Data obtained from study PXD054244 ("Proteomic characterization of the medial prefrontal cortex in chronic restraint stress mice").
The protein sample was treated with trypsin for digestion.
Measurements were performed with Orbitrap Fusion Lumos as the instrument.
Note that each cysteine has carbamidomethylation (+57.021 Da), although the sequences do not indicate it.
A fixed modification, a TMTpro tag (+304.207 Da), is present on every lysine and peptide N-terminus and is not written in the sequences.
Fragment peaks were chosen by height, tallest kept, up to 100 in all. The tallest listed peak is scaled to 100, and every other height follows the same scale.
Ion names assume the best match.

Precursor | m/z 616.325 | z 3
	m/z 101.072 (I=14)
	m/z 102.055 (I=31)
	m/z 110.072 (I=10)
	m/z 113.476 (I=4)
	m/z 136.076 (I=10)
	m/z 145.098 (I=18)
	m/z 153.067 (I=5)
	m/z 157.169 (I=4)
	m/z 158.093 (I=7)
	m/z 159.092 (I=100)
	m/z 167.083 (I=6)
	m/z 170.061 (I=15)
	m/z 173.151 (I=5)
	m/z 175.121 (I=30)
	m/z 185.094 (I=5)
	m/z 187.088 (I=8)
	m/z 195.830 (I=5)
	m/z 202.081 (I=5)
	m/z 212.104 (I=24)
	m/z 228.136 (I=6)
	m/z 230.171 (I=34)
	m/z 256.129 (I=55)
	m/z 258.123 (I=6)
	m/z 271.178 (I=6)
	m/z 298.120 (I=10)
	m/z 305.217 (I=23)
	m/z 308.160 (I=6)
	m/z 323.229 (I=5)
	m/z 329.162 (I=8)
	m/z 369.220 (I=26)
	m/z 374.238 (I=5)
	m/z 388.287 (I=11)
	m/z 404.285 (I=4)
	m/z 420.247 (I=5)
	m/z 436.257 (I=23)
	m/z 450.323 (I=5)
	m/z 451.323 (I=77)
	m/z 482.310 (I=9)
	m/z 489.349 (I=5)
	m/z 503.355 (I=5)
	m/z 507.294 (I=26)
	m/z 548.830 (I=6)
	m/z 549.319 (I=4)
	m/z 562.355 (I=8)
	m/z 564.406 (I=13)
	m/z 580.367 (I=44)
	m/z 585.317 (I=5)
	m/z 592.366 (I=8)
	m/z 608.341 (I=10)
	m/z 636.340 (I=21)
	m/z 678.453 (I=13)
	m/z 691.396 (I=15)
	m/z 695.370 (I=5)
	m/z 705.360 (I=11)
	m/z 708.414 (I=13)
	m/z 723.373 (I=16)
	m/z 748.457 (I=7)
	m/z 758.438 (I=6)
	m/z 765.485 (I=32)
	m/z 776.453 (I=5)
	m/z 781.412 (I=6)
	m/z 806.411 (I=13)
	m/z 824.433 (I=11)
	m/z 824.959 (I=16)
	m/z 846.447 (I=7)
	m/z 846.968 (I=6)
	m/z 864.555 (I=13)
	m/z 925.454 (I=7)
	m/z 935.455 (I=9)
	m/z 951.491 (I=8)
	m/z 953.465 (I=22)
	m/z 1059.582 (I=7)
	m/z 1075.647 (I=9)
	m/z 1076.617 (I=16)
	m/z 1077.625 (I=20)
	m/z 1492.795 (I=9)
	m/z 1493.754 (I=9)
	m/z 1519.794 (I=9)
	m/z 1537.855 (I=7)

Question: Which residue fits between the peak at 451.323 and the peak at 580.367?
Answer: A gap of 129.044 fits glutamate (E), residue mass 129.043.

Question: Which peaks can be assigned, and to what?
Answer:
101.072	imm(Q)
102.055	imm(E)
159.092	imm(W)
305.217	intact tag
436.257	b1+
451.323	y1+
507.294	b2+
562.355	y2-H2O+
580.367	y2+
608.341	a3+
636.340	b3+
691.396	y3-NH3+
705.360	b4-H2O+
723.373	b4+
806.411	b5-H2O+
935.455	b6-H2O+
953.465	b6+

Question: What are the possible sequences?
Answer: MAESTEWQEK [high, 99%]

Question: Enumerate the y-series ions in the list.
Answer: y1 and y2.

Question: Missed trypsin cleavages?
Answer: Count: 0.

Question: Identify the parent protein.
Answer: Golgb1 protein (Golgb1, B2RWW2), residues 1587 to 1596.

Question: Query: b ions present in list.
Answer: b1, b2, b3, b4 and b6.